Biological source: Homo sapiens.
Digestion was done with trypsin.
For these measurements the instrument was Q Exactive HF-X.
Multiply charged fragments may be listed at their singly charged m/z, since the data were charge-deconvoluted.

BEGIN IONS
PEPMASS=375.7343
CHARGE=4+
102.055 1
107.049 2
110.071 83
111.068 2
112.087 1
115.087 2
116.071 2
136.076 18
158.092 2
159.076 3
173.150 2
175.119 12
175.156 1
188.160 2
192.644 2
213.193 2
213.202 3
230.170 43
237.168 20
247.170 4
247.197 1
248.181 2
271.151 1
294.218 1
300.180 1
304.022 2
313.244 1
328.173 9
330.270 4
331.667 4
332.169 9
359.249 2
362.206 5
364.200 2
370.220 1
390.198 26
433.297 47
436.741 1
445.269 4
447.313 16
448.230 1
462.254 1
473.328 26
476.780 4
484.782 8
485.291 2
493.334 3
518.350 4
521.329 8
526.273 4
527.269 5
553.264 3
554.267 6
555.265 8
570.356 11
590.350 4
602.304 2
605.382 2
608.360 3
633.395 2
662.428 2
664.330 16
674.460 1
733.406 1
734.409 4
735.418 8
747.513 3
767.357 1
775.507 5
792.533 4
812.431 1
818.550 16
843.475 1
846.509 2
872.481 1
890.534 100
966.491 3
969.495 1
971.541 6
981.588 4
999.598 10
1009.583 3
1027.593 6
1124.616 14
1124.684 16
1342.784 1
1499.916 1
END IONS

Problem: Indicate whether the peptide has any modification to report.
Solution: Yes. Modification list: a TMT 6/10/11-plex tag on the N-terminus, a TMT 6/10/11-plex tag on K1 and a TMT 6/10/11-plex tag on K7.

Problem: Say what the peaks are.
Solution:
y2 +PK[TMT6plex]: 473.33
y2^2+: 237.17
b1^2+ +[TMT6plex]-K[TMT6plex]: 294.22
b2 +S: 674.46
b3 +T: 775.51
b4 +D: 890.53
b5 +H: 1027.59
y1-NH3: 359.25
b5-H2O: 1009.58
a3: 747.51
a5: 999.60
parent: 1499.92
Imm-H: 110.07
cleaved tag: 230.17

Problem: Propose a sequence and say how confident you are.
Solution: [TMT6plex]-K[TMT6plex]STDHPK[TMT6plex], probable, 95%

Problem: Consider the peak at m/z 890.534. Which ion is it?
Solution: What appears at m/z 890.534 is b4, namely the first 4 residues (KSTD), charge 1+.

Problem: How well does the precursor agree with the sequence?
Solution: Calc. m/z 375.7342, error +0.3 ppm.

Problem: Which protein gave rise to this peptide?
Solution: Histone H1.0 (H1-0, P07305), residues 21 to 27.